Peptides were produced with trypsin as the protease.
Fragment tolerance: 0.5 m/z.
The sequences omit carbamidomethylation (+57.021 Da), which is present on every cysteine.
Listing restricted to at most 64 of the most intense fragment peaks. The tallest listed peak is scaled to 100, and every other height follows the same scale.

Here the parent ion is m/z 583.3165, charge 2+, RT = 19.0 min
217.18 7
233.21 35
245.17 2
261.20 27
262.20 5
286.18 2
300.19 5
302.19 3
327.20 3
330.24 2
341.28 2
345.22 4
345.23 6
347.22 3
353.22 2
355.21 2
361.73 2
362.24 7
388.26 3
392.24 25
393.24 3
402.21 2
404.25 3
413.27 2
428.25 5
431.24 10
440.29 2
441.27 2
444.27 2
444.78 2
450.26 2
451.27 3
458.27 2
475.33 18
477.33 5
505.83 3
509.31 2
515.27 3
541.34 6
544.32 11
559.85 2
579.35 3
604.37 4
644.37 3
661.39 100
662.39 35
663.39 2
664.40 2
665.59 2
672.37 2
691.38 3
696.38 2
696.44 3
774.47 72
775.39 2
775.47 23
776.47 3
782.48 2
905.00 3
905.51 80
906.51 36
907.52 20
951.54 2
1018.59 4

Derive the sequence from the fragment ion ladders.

From precursor m/z 583.3165 and charge 2+, the neutral mass comes to 1164.618 Da.

The y series is read from the C-terminus and starts from water plus a proton (19.018):
y ion 362.24: +343.22 = a gap of unknown composition
y ion 475.33: +113.09 = L/I
y ion 604.37: +129.04 = E
y ion 661.39: +57.02 = G
y ion 774.47: +113.08 = L/I
y ion 905.51: +131.04 = M
y ion 1018.59: +113.08 = L/I
From the final y ion to the full peptide (MH+): 147.04 = F

b series (read from the N-terminus; start 1.007, a proton):
b2 261.20: +260.19 = a mass that would fit E + M, or F + L/I, or L/I + M(+15.99), or P + Y
b3 392.24: +131.04 = M
b ion 691.38: +299.14 = a mass that would fit L/I + W

These steps get as far as FLMLGEL[gap 343.22], leaving the gaps open. Each L may be isoleucine.

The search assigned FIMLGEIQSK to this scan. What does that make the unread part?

QSK accounts for the 343.22 gap (calc. 343.186).
Total: 1164.621 Da calculated, 1164.618 Da from the precursor.

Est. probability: 99%
Peak annotations: 661.39 (y_6), 905.51 (y_8), 774.47 (y_7), 906.51 (y_8 isotope), 662.39 (y_6 isotope), 233.21 (a_2), 261.20 (b_2), 392.24 (b_3), 475.33 (y_4), 544.32 (b_5-H2O), 362.24 (y_3), 217.18 (y_2-NH3), 345.23 (y_3-NH3), 477.33 (a_4), 604.37 (y_5), 1018.59 (y_9), 691.38 (b_6), 644.37 (y_6-NH3), 393.24 (b_3 isotope), 775.39 (y_7 isotope), 458.27 (y_4-NH3)